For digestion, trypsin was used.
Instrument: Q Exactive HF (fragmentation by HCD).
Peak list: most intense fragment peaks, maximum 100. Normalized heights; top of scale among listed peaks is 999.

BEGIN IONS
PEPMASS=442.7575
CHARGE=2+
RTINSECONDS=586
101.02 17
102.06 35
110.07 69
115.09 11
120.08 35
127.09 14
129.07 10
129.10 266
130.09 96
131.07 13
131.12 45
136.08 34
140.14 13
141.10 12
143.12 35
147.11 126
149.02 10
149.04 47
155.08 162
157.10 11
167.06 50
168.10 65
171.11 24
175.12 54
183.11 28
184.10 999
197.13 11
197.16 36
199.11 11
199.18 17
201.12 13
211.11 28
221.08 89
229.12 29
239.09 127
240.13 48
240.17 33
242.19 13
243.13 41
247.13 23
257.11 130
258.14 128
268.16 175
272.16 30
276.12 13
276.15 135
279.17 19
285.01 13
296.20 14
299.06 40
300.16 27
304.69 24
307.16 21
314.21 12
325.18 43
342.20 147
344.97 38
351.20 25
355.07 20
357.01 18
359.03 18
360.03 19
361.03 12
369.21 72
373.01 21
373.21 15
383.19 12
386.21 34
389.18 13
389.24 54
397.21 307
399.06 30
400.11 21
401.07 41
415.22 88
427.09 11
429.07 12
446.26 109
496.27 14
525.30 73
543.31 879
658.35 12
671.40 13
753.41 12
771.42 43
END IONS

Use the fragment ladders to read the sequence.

Neutral mass 883.500 Da (precursor m/z 442.7575, 2+).

Stepping through the y ions from the C-terminus, beginning from water plus a proton (19.018):
y1 147.11: +128.09 = K
y2 276.15: +129.04 = E
y3 389.24: +113.09 = L/I
y4 446.26: +57.02 = G
y5 543.31: +97.05 = P
y ion 771.42: +228.11 = possibly D + L/I, or E + V, or M + P
Final y -> MH+: 113.09 = L/I

Start at 1.007 (a proton) and follow the b series from the N-terminus:
b ion 342.20: +341.19 = a stretch that the mass alone does not identify
b ion 496.27: +154.07 = possibly G + P
Remaining mass between the last b ion and MH+ - H2O: 370.23 = a stretch that the mass alone does not identify

That gives L<228.11>PGLEK; these steps do not settle the rest. Any L could be I.

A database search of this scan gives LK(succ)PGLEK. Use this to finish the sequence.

228.11 Da is K(succ), whose residues add up to 228.111.
Whole peptide: calculated 883.501 Da, measured 883.500.

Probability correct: 99%
Identified fragments:
immonium E: 102.06
y1-H2O: 129.10
y1-NH3: 130.09
y1: 147.11
y2-H2O: 258.14
int. PGL: 268.16
y5^2: 272.16
y2: 276.15
int. GLE: 300.16
a2: 314.21
b2-NH3: 325.18
b2: 342.20
int. K(succ)PG: 383.19
y6^2: 386.21
y3: 389.24
int. PGLE: 397.21
y4: 446.26
b4: 496.27
y5-H2O: 525.30
y5: 543.31
y6-H2O: 753.41
y6: 771.42